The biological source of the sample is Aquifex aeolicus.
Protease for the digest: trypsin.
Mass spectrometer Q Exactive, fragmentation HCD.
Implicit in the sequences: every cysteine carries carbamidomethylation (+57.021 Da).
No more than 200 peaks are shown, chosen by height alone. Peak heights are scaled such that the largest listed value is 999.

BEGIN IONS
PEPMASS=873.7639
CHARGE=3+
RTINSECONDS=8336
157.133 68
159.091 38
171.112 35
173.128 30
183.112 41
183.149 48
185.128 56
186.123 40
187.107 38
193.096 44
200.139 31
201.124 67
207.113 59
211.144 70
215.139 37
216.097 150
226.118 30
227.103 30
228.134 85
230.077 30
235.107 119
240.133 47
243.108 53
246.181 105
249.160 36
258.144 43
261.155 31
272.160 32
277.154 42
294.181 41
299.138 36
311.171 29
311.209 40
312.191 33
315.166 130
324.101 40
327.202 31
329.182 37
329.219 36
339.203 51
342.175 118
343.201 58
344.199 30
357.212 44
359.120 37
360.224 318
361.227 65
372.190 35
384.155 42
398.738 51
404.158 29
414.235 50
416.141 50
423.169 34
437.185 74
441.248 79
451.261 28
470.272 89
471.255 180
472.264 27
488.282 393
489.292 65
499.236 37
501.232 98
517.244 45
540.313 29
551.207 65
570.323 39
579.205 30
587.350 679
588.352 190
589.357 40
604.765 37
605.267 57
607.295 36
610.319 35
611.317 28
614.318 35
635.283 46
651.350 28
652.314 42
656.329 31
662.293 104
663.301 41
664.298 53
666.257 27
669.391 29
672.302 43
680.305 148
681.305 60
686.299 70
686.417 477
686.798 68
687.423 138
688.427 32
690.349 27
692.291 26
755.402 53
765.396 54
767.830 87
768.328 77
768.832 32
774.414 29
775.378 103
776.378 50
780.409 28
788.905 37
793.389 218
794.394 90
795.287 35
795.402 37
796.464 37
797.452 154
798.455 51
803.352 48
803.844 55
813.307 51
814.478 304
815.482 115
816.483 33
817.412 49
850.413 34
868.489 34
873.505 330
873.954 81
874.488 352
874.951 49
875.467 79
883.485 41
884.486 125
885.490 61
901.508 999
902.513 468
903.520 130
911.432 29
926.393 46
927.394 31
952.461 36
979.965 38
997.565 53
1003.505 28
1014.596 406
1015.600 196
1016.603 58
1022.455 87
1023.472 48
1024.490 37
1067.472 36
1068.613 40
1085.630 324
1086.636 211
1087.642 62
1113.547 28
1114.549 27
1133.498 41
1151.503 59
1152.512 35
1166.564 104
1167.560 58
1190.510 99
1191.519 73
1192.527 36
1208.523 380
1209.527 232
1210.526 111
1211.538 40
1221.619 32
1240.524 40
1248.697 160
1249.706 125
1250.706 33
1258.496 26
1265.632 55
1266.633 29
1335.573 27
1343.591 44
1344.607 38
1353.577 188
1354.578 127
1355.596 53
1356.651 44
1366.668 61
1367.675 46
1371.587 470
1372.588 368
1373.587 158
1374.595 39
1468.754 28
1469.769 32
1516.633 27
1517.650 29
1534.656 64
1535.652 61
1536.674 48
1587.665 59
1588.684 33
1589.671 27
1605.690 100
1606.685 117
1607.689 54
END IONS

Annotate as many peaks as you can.
246.181 (y2 +VK) | 360.224 (y3 +N) | 488.282 (y4 +Q) | 587.350 (y5 +V) | 294.181 (y5(2+)) | 686.417 (y6 +V) | 814.478 (y7 +Q) | 901.508 (y8 +S) | 451.261 (y8(2+)) | 1014.596 (y9 +L) | 1085.630 (y10 +A) | 1248.697 (y11 +Y) | 171.112 (b2 +IG) | 258.144 (b3 +S) | 357.212 (b4 +V) | 517.244 (b5 +C) | 680.305 (b6 +Y) | 793.389 (b7 +I) | 850.413 (b8 +G) | 1022.455 (b10 +GD) | 1151.503 (b11 +E) | 1208.523 (b12 +G) | 1371.587 (b13 +Y) | 1534.656 (b14 +Y) | 1605.690 (b15 +A) | 343.201 (y3-NH3) | 470.272 (y4-H2O) | 471.255 (y4-NH3) | 570.323 (y5-NH3) | 669.391 (y6-NH3) | 797.452 (y7-NH3) | 884.486 (y8-NH3) | 997.565 (y9-NH3) | 1068.613 (y10-NH3) | 240.133 (b3-H2O) | 339.203 (b4-H2O) | 499.236 (b5-H2O) | 662.293 (b6-H2O) | 775.378 (b7-H2O) | 1133.498 (b11-H2O) | 1190.510 (b12-H2O) | 1353.577 (b13-H2O) | 1516.633 (b14-H2O) | 1587.665 (b15-H2O) | 329.219 (a4) | 652.314 (a6) | 765.396 (a7) | 1343.591 (a13) | 157.133 (int AL-CO) | 173.128 (int LS-CO) | 183.112 (int LS-H2O) | 185.128 (int AL) | 187.107 (int SV) | 200.139 (int QV-CO) | 201.124 (int LS) | 207.113 (int YA-CO) | 216.097 (int SQ) | 228.134 (int QV) | 230.077 (int GGD) | 235.107 (int YA) | 243.108 (int QN) | 249.160 (int YI-CO) | 272.160 (int ALS) | 277.154 (int YI) | 311.171 (int LSQ-H2O) | 315.166 (int SQV) | 324.101 (int CY) | 327.202 (int QVV) | 329.182 (int LSQ) | 342.175 (int VQN) | 359.120 (int GGDE) | 384.155 (int GYY) | 404.158 (int GSVC) | 414.235 (int SQVV) | 423.169 (int VCY) | 437.185 (int CYI) | 441.248 (int VVQN) | 361.227 (y3 iso1) | 588.352 (y5 iso1) | 589.357 (y5 iso2) | 663.301 (b6-H2O iso1) | 681.305 (b6 iso1) | 687.423 (y6 iso1) | 688.427 (y6 iso2) | 776.378 (b7-H2O iso1) | 794.394 (b7 iso1) | 795.402 (b7 iso2) | 798.455 (y7-NH3 iso1) | 815.482 (y7 iso1) | 816.483 (y7 iso2) | 885.490 (y8-NH3 iso1) | 902.513 (y8 iso1) | 903.520 (y8 iso2) | 1015.600 (y9 iso1) | 1016.603 (y9 iso2) | 1086.636 (y10 iso1) | 1087.642 (y10 iso2) | 1152.512 (b11 iso1) | 1191.519 (b12-H2O iso1) | 1192.527 (b12-H2O iso2) | 1209.527 (b12 iso1) | 1210.526 (b12 iso2) | 1211.538 (b12 iso3) | 1249.706 (y11 iso1) | 1250.706 (y11 iso2) | 1354.578 (b13-H2O iso1) | 1372.588 (b13 iso1) | 1373.587 (b13 iso2) | 1374.595 (b13 iso3) | 1535.652 (b14 iso1) | 1606.685 (b15 iso1) | 1607.689 (b15 iso2)

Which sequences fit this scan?
IGSVCYIGGDEGYYALSQVVQNVK
Estimated probability: 0.99
Runners-up: none found

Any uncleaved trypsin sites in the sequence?
Missed cleavages: none.

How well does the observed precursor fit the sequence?
Compared with the calculated m/z (873.7635), the error amounts to +0.5 ppm.